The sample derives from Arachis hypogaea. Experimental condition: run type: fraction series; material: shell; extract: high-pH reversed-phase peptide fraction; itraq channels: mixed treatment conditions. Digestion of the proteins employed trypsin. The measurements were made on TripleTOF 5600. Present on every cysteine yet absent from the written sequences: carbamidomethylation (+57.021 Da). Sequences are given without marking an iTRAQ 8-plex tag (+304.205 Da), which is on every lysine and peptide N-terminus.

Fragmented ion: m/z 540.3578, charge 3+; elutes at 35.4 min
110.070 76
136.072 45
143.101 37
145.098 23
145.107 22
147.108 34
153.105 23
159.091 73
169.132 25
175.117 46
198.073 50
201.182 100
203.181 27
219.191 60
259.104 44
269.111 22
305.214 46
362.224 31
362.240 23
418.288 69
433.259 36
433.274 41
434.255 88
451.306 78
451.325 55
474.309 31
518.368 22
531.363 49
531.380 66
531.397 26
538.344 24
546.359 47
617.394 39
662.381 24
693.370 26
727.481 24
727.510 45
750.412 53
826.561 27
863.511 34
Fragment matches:
451.325 y1 +K
538.344 y2 +S
531.380 b2 +LL
727.510 b4 +PV
826.561 b5 +V
305.214 tag ion
Peptide call: LLPVVIAASK (prob. 90%)
Elemental formula: C62[13C]14H135N17[15N]2O18
Calculated mass: 1618.0643 Da
Precursor mass error: -7.8 ppm
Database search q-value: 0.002
Residues whose order the peaks leave open: L1-L2, P3-V4, I6-A8